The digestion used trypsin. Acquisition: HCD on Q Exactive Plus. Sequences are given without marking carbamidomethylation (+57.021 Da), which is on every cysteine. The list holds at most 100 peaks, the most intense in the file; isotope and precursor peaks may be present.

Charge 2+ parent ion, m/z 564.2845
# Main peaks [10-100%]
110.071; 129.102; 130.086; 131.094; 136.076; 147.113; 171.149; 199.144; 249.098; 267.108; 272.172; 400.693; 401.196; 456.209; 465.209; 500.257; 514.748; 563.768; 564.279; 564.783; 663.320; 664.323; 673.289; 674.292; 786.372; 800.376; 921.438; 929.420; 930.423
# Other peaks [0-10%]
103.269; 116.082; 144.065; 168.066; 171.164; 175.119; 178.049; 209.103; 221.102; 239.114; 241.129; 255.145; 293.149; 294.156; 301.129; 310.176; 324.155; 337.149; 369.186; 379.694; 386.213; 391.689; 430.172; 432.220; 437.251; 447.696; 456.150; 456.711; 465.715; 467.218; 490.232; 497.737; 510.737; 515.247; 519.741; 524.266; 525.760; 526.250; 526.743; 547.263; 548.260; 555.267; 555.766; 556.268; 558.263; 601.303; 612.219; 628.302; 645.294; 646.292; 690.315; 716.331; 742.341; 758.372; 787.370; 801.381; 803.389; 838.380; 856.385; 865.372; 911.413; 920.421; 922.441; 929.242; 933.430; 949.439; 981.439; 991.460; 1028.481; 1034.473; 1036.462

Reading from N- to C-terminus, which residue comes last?
Arginine, written R.

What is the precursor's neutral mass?
(m/z − 1.00728) × 2 = 1126.554 Da.

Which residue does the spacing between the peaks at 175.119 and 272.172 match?
It works out to 97.053, which fits proline (P) (residue mass 97.053).

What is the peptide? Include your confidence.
{"VVEHYNNPR": 0.99}

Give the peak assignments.
110.071 → imm H
136.076 → imm Y
171.149 → a2
175.119 → y1
199.144 → b2
239.114 → EH-CO internal
249.098 → EH-H2O internal
255.145 → y2-NH3
267.108 → EH internal
272.172 → y2
301.129 → HY internal
310.176 → b3-H2O
369.186 → y3-NH3
386.213 → y3
400.693 → y6^2
401.196 → y6^2+i
430.172 → EHY internal
456.209 → y7-H2O^2
456.711 → y7-H2O^2+i
465.209 → y7^2
465.715 → y7^2+i
500.257 → y4
514.748 → y8^2
515.247 → y8^2+i
555.766 → p-NH3^2
556.268 → p-NH3^2+i
564.279 → p^2
564.783 → p^2+i
628.302 → b5
663.320 → y5
664.323 → y5+i
742.341 → b6
800.376 → y6
801.381 → y6+i
838.380 → b7-H2O
856.385 → b7
911.413 → y7-H2O
929.420 → y7
930.423 → y7+i
1028.481 → y8

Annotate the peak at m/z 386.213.
The peak at m/z 386.213 is assigned to y3, which represents the last 3 residues (NPR), charge 1+.

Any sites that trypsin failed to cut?
No site was missed.

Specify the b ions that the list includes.
b2, b5, b6 and b7.

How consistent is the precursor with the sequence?
Against the calculated m/z of 564.2833, the error is +2.2 ppm.